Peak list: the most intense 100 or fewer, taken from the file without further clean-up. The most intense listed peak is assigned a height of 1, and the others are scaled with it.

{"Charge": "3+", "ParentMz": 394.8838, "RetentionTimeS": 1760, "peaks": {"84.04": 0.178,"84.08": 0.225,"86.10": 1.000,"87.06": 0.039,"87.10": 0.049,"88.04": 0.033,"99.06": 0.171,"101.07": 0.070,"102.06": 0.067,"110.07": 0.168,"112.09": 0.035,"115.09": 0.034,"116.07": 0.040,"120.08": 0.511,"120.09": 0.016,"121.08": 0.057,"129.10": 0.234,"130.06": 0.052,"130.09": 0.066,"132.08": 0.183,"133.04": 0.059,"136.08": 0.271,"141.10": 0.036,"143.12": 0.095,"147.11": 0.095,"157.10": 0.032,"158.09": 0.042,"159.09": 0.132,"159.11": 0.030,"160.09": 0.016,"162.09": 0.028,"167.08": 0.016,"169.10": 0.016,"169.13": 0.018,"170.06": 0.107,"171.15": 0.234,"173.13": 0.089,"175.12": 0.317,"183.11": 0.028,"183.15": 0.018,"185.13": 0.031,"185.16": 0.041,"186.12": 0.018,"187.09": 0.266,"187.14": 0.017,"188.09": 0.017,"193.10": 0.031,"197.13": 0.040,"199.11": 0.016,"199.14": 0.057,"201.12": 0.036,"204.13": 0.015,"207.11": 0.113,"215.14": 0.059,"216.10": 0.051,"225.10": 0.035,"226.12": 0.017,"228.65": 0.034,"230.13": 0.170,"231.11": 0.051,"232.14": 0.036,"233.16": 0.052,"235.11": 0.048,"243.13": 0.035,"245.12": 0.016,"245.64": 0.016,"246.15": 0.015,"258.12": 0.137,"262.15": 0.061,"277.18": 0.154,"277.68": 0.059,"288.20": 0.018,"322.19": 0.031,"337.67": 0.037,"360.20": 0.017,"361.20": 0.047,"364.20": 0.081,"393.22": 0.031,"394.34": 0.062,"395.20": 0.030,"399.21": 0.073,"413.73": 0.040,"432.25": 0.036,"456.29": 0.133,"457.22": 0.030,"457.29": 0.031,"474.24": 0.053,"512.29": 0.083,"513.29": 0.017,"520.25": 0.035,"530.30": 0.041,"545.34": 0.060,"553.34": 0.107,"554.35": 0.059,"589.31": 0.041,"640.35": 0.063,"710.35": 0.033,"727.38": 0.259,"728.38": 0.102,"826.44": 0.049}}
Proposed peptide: AWVVSQLHSR, secure, 99%
PTMs: none | Molecular formula: C53H83N17O14 | Share of listed intensity explained: 38% | Cleavages seen: 8 of 9 | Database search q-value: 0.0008 | Protein match: JAB1/MPN/MOV34 metalloenzyme domain-containing protein (PHATRDRAFT_19982, B7FXZ2) | Residues: 443-452 | Organism: Phaeodactylum tricornutum | Neutral mass: 1181.630 Da
Peak identities: imm(Q-NH3) 84.04 | imm(L/I) 86.10 | imm(L/I) 13C 87.10 | imm(Q) 101.07 | imm(H) 110.07 | imm(R-NH3) 112.09 | y1-NH3 158.09 | imm(W) 159.09 | imm(W) 13C 160.09 | y1 175.12 | a2 230.13 | y2-NH3 245.12 | b2 258.12 | y2 262.15 | y6(2+) 364.20 | y3 399.21 | y7(2+) 413.73 | y4 512.29 | y4 13C 513.29 | y5 640.35 | y6-NH3 710.35 | y6 727.38 | y6 13C 728.38 | y7 826.44

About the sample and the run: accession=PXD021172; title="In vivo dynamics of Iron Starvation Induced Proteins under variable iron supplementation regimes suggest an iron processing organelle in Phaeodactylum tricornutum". organism=Phaeodactylum tricornutum. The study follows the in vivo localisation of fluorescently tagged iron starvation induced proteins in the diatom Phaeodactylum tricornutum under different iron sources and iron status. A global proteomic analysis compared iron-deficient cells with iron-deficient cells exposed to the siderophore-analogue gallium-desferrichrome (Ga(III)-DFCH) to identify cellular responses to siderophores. Sample details: material: cells. Peptides were produced with trypsin as the protease. For these measurements the instrument was Q Exactive Plus.